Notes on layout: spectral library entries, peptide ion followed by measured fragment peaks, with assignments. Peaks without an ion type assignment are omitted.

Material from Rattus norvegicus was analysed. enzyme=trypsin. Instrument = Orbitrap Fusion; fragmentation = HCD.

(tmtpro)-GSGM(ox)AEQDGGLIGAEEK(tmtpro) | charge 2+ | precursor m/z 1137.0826
305.214 <407> whole tag
334.241 <88> a1
362.235 <363> b1
421.273 <75> a2
449.268 <200> b2
451.319 <999> y1
506.289 <237> b3
562.352 <98> y2-H2O
580.362 <443> y2
589.325 <296> b4-CH4SO
653.325 <160> b4
660.362 <259> b5-CH4SO
709.403 <190> y3
780.440 <183> y4
789.405 <325> b6-CH4SO
837.464 <735> y5
853.405 <90> b6
917.466 <183> b7-CH4SO
950.546 <282> y6
1032.490 <541> b8-CH4SO
1063.626 <90> y7
1089.511 <156> b9-CH4SO
1096.489 <141> b8
1120.650 <106> y8
1146.534 <276> b10-CH4SO
1177.674 <343> y9
1259.621 <335> b11-CH4SO
1372.696 <147> b12-CH4SO
Reliability: 0.99

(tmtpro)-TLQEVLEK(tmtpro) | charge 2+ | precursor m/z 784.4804
242.150 <57> internal-LQ
258.108 <55> internal-QE
305.214 <538> whole tag
357.176 <71> internal-QEV
378.267 <154> a1
388.251 <82> y4-NH3^2+
406.262 <744> b1
451.319 <999> y1
491.351 <54> a2
501.334 <128> b2-H2O
519.346 <264> b2
562.351 <133> y2-H2O
580.362 <457> y2
647.404 <325> b3
693.445 <298> y3
748.453 <168> a4
776.447 <907> b4
792.516 <204> y4
847.520 <83> a5
875.515 <525> b5
921.556 <89> y5
988.599 <250> b6
1032.586 <71> y6-NH3
1117.640 <135> b7
1162.696 <56> y7
Reliability: 0.99